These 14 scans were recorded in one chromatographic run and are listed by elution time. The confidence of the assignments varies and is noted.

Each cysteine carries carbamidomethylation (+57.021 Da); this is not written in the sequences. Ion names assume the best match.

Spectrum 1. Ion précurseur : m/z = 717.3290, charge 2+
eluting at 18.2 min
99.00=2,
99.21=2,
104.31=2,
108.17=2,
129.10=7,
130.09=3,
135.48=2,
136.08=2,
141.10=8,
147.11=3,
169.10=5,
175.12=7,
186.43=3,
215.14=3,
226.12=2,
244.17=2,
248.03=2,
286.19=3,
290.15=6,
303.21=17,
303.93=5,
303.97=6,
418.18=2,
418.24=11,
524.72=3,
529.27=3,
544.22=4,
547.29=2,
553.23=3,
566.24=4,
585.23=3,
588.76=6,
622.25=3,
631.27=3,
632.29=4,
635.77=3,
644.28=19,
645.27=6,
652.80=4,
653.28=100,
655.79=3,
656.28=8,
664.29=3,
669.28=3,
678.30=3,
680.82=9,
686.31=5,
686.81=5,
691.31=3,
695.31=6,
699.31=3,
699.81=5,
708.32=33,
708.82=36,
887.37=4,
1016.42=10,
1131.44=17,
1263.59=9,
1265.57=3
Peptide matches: no confident match

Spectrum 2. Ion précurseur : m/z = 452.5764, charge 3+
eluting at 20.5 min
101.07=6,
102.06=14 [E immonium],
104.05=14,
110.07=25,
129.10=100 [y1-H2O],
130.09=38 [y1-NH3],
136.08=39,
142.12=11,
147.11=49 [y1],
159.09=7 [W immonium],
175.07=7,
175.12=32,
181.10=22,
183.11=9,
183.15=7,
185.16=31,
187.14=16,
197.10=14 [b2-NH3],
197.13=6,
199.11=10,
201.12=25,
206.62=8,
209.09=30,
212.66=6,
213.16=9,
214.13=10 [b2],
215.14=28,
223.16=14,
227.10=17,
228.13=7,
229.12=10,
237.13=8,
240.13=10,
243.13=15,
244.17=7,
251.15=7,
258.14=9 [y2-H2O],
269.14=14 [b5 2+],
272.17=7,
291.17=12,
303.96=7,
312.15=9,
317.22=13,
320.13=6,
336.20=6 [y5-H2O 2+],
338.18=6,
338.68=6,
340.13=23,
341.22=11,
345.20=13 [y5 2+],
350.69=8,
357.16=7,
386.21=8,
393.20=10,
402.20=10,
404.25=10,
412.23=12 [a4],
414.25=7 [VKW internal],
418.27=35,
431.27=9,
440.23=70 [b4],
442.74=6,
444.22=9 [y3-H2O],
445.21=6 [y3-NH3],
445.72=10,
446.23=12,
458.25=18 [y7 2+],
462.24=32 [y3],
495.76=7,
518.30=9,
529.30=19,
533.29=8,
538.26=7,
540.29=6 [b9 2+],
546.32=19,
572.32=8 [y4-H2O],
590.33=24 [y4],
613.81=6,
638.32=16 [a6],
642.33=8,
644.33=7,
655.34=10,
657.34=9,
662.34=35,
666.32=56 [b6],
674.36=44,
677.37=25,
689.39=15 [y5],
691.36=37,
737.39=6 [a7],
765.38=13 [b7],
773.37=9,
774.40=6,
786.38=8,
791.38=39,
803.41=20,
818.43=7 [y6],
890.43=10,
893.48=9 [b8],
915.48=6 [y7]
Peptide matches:
* GRPEPEVKWEK picked at isotope +1 (confidence 99%)

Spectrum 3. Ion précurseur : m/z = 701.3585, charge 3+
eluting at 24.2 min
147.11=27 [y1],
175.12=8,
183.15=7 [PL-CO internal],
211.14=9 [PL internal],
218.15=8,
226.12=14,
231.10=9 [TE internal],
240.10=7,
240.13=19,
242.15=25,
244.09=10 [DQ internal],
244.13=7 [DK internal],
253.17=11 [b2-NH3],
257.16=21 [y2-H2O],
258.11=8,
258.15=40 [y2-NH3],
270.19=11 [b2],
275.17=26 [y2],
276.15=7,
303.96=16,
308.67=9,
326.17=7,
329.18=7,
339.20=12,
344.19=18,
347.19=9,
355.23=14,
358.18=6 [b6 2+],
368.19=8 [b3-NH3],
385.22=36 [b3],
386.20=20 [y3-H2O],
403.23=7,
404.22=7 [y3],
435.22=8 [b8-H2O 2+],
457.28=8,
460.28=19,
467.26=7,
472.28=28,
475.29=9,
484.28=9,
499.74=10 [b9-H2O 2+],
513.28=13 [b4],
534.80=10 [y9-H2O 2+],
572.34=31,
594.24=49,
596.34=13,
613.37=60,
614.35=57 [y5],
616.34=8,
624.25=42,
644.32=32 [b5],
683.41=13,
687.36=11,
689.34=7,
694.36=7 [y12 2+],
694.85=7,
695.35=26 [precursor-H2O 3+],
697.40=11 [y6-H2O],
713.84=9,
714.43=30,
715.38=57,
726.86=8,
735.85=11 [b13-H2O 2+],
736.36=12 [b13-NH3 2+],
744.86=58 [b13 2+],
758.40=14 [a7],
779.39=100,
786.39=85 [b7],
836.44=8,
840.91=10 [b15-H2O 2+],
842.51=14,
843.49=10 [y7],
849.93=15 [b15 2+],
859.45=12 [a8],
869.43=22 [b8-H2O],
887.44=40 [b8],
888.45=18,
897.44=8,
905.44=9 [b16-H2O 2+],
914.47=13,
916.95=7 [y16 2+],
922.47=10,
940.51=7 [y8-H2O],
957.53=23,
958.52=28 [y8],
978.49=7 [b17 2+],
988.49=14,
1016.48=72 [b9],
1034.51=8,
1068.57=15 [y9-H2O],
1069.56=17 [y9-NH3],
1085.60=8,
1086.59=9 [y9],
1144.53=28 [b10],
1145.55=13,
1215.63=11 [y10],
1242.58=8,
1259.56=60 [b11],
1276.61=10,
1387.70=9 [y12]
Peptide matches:
* IRDQMAATEQDKTPLQ[Deamidated]QK (confidence 50%)
* IRDQMAATEQDKTPLQQK picked at isotope +1 (confidence 40%)

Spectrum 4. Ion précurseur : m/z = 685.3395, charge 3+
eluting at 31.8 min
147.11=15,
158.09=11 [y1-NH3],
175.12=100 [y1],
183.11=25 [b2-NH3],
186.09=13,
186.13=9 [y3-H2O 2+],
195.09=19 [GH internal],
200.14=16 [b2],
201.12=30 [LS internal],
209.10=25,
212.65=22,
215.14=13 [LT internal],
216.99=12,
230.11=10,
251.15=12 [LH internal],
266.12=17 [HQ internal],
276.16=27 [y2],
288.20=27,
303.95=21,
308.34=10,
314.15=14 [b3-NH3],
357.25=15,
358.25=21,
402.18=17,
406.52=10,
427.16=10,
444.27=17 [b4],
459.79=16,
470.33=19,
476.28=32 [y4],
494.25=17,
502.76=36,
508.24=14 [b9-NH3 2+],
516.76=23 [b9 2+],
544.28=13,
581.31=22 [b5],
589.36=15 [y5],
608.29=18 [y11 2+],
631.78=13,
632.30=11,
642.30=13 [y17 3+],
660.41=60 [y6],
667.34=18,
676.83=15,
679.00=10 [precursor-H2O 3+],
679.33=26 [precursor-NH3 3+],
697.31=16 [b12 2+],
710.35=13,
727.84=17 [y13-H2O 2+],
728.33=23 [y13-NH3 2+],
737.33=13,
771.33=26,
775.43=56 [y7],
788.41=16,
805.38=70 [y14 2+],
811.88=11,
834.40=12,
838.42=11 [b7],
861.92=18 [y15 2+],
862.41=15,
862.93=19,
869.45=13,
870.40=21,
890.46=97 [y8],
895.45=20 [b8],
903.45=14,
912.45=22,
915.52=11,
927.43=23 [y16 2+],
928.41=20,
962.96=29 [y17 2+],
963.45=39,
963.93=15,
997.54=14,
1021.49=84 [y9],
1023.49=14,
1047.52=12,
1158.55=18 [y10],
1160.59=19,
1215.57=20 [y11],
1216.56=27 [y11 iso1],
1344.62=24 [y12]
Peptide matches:
* KAMLHQEGHMDDALSLTR picked at isotope +1 (confidence 99%)

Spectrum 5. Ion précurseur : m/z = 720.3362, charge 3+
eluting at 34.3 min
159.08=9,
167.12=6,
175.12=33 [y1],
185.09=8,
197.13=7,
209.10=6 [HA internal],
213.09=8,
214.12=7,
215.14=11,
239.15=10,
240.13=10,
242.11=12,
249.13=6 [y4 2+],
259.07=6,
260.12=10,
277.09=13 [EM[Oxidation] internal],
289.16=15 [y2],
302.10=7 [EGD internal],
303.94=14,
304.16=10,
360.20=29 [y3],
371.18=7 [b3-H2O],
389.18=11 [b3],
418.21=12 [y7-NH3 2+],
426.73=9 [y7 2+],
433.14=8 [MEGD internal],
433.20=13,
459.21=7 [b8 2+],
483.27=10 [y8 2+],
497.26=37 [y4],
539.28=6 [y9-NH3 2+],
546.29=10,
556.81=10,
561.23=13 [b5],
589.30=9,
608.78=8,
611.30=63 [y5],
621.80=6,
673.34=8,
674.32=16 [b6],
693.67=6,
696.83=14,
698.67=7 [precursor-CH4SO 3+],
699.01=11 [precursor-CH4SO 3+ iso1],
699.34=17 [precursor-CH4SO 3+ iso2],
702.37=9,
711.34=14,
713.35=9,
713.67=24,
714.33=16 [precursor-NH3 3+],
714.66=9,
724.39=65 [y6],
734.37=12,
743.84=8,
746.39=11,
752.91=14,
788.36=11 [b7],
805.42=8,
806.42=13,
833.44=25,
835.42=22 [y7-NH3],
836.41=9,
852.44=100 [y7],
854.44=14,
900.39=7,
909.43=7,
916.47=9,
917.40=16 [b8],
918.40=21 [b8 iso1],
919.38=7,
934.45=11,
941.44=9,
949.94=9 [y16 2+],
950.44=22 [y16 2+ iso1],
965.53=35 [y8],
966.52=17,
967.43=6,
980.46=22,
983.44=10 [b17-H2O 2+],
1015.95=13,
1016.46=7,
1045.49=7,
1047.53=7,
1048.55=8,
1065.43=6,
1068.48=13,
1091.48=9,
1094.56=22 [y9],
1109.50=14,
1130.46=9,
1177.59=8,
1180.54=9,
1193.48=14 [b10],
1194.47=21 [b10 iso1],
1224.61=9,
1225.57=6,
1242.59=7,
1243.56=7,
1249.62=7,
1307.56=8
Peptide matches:
* KMEGDLNEM[Oxidation]EIQLNHANR picked at isotope +1 (confidence 65%)
* anything else (confidence 35%)

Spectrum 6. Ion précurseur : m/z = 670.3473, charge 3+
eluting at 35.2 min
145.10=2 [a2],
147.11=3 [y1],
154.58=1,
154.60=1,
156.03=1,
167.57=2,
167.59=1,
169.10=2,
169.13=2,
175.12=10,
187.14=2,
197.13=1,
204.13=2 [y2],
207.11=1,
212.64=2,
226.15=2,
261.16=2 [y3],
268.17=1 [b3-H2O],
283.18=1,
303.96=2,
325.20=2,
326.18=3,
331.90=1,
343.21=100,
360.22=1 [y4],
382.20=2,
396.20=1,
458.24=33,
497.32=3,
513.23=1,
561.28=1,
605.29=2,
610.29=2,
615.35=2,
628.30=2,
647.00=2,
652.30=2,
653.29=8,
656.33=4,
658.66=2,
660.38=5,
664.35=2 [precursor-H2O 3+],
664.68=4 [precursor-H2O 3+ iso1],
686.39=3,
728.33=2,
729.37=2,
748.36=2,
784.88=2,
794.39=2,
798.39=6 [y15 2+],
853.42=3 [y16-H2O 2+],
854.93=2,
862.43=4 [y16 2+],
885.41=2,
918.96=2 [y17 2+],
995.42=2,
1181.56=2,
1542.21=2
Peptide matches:
* ATLKDDRGQDVSVLEVGGK and a sodium ion in place of a proton (+21.982 Da), position not fixed by the fragments (confidence 40%)
* anything else (confidence 60%)

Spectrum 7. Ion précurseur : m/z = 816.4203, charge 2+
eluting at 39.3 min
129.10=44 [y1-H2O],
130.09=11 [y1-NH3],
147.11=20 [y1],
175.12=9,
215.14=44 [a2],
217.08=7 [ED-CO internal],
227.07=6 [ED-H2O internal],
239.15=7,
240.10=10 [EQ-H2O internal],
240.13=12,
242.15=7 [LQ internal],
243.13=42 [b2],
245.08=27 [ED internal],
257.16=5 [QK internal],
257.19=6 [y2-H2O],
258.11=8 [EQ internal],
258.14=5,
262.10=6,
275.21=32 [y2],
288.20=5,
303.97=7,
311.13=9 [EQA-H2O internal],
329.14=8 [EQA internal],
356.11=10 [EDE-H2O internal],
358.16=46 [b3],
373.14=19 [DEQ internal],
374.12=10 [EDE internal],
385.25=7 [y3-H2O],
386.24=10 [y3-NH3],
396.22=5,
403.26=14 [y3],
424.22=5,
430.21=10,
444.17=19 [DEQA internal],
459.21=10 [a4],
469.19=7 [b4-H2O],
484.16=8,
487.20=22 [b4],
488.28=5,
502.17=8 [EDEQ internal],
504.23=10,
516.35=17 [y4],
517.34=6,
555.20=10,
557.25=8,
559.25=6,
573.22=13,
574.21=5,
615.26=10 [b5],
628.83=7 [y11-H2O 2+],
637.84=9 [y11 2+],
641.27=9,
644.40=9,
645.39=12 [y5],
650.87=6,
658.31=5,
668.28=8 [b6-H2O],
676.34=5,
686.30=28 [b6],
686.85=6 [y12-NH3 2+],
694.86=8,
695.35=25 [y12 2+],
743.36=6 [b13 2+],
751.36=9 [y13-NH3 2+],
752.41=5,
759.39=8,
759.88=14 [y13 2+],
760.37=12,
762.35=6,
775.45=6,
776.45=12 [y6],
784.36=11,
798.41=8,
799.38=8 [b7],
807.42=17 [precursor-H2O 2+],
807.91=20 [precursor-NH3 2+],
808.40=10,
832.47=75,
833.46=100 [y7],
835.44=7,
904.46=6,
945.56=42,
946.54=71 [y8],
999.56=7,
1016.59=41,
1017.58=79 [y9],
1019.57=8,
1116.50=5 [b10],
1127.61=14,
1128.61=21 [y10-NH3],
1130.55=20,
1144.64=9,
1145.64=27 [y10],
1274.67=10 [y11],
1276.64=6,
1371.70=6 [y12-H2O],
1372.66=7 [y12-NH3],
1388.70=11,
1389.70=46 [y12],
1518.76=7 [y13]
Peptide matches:
* IEDEQALGMQ[Deamidated]LQKK (confidence 98%)

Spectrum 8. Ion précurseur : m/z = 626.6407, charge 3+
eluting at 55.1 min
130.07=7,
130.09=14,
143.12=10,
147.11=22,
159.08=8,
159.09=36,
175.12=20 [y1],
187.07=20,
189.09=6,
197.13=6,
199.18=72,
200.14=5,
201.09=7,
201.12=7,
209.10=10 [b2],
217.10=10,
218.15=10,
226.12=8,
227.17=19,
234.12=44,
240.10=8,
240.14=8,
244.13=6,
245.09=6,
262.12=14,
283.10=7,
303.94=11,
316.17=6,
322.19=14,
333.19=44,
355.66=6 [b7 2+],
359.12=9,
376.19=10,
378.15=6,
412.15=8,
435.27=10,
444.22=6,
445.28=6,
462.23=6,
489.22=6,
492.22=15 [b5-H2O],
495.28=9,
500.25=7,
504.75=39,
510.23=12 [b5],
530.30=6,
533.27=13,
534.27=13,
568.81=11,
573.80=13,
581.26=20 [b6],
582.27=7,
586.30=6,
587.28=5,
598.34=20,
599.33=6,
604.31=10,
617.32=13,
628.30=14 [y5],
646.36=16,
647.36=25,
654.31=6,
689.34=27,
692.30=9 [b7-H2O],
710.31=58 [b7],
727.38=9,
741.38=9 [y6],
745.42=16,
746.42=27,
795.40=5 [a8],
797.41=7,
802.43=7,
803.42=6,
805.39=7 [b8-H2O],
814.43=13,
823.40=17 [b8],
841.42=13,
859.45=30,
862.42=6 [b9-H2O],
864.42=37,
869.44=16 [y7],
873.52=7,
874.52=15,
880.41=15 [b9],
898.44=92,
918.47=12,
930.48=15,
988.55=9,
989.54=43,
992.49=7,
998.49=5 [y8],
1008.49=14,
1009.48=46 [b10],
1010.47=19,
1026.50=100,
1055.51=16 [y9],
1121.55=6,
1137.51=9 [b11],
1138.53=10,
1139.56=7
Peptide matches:
* HADSVAELGEQIDN[Ammonia-loss]LQR (confidence 40%)
* HADSVAELGEQIDNLQ[Ammonia-loss]R (confidence 20%)
* anything else (confidence 40%)

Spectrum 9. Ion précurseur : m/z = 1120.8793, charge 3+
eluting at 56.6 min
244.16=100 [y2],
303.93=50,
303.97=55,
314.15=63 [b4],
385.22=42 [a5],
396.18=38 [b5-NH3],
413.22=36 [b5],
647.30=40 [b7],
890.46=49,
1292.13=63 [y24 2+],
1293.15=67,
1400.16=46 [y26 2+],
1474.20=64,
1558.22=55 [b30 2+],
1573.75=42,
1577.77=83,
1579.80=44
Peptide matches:
* NAAGVFSEPSESTGAITARDEVEPPRISMDPK picked at isotope +2 (confidence 60%)
* anything else (confidence 40%)

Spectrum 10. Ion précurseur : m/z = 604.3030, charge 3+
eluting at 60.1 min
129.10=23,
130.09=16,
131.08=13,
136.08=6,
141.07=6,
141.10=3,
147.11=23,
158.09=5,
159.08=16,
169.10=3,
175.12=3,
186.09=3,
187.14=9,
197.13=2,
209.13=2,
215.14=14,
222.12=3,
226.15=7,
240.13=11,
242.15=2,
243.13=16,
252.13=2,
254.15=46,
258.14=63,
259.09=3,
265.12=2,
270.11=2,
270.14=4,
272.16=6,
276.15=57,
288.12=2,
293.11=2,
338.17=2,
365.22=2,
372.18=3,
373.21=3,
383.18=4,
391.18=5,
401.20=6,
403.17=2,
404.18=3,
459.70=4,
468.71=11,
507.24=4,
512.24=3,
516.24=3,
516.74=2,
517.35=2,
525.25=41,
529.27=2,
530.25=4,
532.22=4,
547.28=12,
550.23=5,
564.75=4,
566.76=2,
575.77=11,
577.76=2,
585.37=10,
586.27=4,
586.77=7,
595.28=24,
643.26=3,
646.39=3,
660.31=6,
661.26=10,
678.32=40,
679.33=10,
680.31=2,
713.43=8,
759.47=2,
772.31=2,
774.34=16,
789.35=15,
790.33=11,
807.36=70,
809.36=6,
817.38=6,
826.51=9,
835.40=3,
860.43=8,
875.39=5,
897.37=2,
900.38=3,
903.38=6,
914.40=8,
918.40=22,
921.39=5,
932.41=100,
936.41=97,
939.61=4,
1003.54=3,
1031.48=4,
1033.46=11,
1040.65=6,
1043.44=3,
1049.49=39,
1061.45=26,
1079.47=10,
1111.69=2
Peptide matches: none found

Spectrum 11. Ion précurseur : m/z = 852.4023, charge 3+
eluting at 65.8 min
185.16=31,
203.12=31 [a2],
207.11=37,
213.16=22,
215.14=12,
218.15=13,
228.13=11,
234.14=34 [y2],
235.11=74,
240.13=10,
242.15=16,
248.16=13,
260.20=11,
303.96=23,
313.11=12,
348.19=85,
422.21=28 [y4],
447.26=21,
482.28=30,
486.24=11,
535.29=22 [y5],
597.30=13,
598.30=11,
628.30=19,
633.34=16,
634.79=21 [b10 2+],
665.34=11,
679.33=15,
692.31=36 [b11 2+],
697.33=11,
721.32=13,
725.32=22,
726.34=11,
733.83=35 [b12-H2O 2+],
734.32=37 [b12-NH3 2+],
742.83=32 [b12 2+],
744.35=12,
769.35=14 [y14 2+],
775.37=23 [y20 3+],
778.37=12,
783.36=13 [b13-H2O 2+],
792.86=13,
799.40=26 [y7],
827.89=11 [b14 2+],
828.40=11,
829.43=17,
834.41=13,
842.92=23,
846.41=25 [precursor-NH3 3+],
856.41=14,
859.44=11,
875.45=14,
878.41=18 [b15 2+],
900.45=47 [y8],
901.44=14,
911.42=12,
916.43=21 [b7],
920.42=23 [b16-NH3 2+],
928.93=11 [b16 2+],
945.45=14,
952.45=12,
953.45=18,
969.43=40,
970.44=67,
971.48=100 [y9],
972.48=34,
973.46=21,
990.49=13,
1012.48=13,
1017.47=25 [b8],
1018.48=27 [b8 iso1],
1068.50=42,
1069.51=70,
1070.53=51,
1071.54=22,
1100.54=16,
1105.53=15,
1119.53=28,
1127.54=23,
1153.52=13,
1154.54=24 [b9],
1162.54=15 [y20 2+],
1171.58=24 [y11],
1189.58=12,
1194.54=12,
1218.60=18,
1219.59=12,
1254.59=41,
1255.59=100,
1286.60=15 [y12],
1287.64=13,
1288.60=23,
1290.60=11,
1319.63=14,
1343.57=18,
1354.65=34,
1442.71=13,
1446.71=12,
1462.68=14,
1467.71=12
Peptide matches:
* VMDWDRLTHNDTVATTYLGMSK picked at isotope +1 (confidence 98%)

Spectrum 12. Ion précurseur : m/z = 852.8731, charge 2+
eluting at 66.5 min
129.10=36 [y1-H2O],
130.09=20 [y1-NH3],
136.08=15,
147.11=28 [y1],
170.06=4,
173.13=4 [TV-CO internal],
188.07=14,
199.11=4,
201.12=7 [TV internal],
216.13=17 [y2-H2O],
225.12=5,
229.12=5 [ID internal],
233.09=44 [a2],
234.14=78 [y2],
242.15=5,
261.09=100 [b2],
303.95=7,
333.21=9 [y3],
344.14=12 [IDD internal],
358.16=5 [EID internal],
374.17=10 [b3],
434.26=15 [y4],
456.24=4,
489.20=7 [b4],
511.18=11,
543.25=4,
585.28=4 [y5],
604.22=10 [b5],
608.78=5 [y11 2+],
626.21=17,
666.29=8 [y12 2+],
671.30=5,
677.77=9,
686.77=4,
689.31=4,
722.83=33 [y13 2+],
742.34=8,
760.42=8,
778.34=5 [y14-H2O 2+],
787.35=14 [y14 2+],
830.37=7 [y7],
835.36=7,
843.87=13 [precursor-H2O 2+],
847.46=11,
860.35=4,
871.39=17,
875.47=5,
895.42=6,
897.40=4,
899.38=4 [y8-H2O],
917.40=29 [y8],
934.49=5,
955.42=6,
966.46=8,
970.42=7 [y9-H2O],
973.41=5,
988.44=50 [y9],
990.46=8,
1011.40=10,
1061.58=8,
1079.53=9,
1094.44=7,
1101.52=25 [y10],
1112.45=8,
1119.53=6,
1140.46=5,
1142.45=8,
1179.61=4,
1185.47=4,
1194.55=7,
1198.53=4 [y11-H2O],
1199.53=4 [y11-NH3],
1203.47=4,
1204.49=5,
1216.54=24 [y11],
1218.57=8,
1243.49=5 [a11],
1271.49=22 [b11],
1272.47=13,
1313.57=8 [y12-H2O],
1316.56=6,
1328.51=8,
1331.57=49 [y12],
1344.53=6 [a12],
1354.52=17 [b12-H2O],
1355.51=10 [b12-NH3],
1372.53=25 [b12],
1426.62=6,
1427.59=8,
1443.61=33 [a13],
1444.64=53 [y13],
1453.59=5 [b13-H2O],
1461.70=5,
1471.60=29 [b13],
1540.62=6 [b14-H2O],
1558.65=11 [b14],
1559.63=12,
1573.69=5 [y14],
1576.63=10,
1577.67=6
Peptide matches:
* MEIDDLASNMETVSK + a sodium ion in place of a proton (+21.982 Da) (site open) (confidence 90%)

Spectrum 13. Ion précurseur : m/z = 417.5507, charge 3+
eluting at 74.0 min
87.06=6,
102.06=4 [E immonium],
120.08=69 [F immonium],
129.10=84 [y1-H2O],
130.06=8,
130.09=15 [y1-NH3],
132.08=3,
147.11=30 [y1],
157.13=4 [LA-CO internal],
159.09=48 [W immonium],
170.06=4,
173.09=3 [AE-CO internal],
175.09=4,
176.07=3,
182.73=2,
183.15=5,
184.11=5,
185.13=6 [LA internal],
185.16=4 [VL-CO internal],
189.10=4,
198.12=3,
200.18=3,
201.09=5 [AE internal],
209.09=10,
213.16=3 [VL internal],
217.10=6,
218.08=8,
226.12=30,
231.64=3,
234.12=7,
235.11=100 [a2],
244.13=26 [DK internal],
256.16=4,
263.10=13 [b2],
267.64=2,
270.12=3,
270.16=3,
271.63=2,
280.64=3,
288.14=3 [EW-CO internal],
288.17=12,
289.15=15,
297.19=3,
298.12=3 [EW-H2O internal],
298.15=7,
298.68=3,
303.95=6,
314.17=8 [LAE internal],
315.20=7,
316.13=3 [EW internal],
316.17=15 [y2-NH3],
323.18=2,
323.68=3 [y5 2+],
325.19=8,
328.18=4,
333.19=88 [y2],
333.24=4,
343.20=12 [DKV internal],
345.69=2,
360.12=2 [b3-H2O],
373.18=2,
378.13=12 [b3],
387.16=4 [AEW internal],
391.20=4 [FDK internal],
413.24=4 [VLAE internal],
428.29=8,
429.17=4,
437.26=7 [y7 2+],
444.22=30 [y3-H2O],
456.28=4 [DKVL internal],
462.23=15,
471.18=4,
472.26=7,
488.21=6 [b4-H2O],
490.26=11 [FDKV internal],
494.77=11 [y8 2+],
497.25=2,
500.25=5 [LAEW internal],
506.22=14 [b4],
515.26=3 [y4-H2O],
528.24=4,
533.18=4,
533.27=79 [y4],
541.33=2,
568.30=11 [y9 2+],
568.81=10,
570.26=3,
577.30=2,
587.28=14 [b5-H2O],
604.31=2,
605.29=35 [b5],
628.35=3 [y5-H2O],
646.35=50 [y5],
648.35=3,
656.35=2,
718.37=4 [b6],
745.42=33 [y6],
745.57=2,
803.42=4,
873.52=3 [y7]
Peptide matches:
* N[Deamidated]FDKVLAEWK (confidence 99%)

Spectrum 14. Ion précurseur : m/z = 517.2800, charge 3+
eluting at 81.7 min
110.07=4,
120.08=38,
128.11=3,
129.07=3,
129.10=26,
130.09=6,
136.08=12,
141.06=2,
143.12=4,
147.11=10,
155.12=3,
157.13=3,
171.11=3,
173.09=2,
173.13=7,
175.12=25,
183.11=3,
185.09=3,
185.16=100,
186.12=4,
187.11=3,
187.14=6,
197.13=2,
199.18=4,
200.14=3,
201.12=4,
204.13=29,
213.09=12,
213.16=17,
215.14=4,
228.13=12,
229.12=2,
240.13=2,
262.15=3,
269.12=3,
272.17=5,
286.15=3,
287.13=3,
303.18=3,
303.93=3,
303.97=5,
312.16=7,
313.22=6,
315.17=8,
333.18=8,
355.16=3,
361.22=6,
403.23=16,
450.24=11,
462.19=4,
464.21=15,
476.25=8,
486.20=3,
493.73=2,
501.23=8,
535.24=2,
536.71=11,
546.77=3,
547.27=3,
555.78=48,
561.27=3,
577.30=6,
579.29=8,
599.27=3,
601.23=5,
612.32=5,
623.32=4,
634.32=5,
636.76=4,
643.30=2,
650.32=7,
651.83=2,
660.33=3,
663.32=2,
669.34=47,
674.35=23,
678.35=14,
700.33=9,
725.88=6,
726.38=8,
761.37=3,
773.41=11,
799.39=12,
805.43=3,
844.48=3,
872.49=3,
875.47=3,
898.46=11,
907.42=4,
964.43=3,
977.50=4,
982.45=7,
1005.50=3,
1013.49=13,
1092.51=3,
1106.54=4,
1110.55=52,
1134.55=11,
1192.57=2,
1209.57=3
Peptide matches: unassigned

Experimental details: Sampled organism(s): Mus musculus. Protein digestion was performed with trypsin. The instrument in this experiment was Q Exactive HF; ions were fragmented by HCD.